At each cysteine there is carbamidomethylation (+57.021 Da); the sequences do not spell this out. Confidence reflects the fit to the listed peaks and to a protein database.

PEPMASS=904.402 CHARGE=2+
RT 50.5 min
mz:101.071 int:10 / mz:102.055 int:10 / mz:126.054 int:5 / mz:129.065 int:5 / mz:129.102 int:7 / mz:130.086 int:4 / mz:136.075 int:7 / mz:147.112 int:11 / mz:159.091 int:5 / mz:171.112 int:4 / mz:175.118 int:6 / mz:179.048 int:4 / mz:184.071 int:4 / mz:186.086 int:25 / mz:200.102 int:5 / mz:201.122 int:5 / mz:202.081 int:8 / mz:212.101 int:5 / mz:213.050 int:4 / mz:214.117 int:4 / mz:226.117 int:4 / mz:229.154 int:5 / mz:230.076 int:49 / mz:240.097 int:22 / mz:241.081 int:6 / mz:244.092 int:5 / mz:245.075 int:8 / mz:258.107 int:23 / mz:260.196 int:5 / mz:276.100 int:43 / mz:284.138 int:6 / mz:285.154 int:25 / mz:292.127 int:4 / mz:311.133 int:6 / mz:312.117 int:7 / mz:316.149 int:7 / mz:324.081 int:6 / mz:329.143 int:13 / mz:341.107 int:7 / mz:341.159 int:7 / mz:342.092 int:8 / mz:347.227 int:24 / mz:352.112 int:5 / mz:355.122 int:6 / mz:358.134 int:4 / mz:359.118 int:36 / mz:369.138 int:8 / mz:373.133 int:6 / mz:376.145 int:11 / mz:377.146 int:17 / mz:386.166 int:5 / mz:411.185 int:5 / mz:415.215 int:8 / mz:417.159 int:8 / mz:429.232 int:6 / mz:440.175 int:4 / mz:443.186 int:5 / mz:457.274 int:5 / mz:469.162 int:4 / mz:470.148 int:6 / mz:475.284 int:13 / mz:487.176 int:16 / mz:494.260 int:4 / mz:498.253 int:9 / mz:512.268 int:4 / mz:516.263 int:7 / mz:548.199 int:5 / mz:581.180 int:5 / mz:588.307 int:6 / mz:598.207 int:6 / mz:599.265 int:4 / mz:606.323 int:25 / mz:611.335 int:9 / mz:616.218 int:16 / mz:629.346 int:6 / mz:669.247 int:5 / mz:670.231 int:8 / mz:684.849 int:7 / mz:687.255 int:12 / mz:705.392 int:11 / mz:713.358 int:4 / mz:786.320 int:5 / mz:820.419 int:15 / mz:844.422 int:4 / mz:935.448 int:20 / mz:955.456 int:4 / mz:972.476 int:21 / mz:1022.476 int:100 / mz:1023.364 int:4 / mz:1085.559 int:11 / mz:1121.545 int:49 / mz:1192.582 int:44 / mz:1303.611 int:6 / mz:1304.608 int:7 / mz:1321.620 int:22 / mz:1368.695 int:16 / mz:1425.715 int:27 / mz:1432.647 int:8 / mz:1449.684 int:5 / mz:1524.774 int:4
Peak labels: 1022.476 [y9], 230.076 [b2], 1121.545 [y10], 1192.582 [y11], 359.118 [b3], 606.323 [y5], 347.227 [y3], 258.107 [int. EQ], 1321.620 [y12], 240.097 [int. EQ-18], 935.448 [y8], 487.176 [b4], 616.218 [b5], 820.419 [y7], 329.143 [int. QEA], 475.284 [y4], 687.255 [b6], 705.392 [y6], 147.112 [y1], 102.055 [immonium E], 101.071 [immonium Q], 417.159 [int. VSDD], 202.081 [a2], 245.075 [int. DE], 670.231 [b6-17], 342.092 [b3-17], 1432.647 [y13-17], 341.107 [b3-18], 129.102 [y1-18], 1304.608 [y12-17], 1303.611 [y12-18], 311.133 [int. QEA-18], 470.148 [b4-17], 598.207 [b5-18], 373.133 [int. DEQ], 355.122 [int. DEQ-18], 457.274 [y4-18], 1449.684 [y13], 201.122 [int. SL], 669.247 [b6-18], 260.196 [y2], 786.320 [b7], 130.086 [y1-17], 213.050 [b2-17], 469.162 [b4-18], 171.112 [int. AV]
Peptide matches:
  NDEQEAVSDDVMQSLK | 0.99
Modifications: none; Chemical formula: C72H118N20O32S; Explained intensity: 61%; Bond coverage: 14 of 15; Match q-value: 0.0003; Source protein: Very long-chain specific acyl-CoA dehydrogenase, mitochondrial (LOC116295518, A0A6P8HV19); Position in protein: 104-119; Stretches of unproven order: N1-D2
Probable second peptide in the scan: ANVVGPWIQQQGENLR, 2+, precursor 904.97. Ions: 175.118 [y1], 186.086 [b2], 285.154 [b3], 588.307 [y5], 844.422 [y7], 972.476 [y8], 1085.559 [y9], 1368.695 [y11], 1425.715 [y12], 1524.774 [y13]

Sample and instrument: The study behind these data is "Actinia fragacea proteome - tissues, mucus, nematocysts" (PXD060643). Species: Actinia fragacea. Sample details: extract: SDT buffer protein extract, trypsin digest. Proteolysis was carried out with trypsin. The mass spectrometer used for acquisition was Q Exactive HF.